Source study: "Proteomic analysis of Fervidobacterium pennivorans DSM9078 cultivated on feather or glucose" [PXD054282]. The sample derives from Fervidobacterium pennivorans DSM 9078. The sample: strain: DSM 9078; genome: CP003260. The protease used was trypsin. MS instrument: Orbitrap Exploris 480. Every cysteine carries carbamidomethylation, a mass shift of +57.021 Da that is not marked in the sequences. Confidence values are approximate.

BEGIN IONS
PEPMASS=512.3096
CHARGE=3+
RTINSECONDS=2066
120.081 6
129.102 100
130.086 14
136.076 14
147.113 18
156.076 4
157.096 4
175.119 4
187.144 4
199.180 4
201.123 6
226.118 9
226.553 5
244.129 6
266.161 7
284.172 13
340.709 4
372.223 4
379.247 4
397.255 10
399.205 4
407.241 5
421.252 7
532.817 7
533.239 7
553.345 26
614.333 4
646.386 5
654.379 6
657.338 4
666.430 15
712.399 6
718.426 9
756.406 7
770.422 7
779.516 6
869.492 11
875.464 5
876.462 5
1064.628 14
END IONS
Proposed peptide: VKDKPGMLIGVLHK - very high
Elemental formula: C70H123N19O17S; Monoisotopic mass: 1533.9065 Da; Backbone bonds with an ion: 9 of 13; Source protein: NADH:ubiquinone oxidoreductase 24 kD subunit (Ferpe_1121, H9UCH9); Position in protein: 21-34; Organism: Fervidobacterium pennivorans; Measured neutral mass: 1533.907 Da
Peak annotations: 129.10 -> y1-H2O; 130.09 -> y1-NH3; 147.11 -> y1; 266.16 -> y2-H2O; 284.17 -> y2; 372.22 -> internal KDK; 379.25 -> y3-H2O; 397.26 -> y3; 399.21 -> internal PGML; 407.24 -> internal GVLH; 532.82 -> y10++; 553.35 -> y5; 654.38 -> y12++; 666.43 -> y6; 718.43 -> y13++; 756.41 -> b7; 779.52 -> y7; 869.49 -> b8; 1064.63 -> y10